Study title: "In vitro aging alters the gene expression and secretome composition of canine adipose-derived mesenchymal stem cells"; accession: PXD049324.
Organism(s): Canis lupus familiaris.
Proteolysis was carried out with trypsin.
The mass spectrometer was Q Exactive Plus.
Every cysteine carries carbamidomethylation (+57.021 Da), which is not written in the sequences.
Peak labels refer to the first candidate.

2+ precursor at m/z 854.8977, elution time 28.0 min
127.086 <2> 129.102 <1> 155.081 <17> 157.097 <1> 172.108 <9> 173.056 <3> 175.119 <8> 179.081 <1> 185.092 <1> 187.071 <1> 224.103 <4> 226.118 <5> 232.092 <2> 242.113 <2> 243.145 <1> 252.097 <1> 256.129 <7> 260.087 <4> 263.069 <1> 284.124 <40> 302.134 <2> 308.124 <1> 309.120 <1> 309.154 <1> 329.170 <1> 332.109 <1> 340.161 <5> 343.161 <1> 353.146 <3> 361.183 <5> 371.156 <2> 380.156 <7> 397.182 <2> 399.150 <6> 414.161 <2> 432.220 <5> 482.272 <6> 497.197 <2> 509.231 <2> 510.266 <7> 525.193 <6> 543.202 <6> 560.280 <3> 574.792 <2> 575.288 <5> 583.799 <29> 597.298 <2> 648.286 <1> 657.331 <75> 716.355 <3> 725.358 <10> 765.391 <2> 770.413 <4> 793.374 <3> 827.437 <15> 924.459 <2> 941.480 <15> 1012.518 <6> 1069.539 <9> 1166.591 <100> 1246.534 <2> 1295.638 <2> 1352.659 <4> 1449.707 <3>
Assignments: {"y1 +R": 175.119, "y3 +GE": 361.183, "y4 +A": 432.220, "y6 +GA": 560.280, "y7 +P": 657.331, "y8 +L": 770.413, "y9 +G": 827.437, "y10 +N": 941.480, "y11 +A": 1012.518, "y12 +G": 1069.539, "y13 +P": 1166.591, "y13²⁺": 583.799, "y14 +E": 1295.638, "y15 +G": 1352.659, "y16 +P": 1449.707, "y16²⁺": 725.358, "b2 +DG": 173.056, "b3 +S": 260.087, "b5 +PG": 414.161, "b6 +E": 543.202, "y10-NH3": 924.459, "y13-H2O²⁺": 574.792, "y13-NH3²⁺": 575.288, "y16-H2O²⁺": 716.355, "b6-H2O": 525.193, "a3": 232.092, "int PG-CO": 127.086, "int PG": 155.081, "int SP-CO": 157.097, "int SP": 185.092, "int GE": 187.071, "int GSP-H2O": 224.103, "int PGA": 226.118, "int GSP": 242.113, "int PGE": 284.124, "int PGAN": 340.161, "int SPGE": 371.156, "int PGANG": 397.182, "int PGANGL": 510.266}
Proposed sequence: DGSPGEPGANGLPGAAGER, 0.99
Mods: none; Chemical formula: C69H109N23O28; Explained intensity: 86%; Species: Canis lupus; Precursor neutral mass: 1707.781 Da; Order not shown by the fragments: D1-G2, G14-A15, G17-E18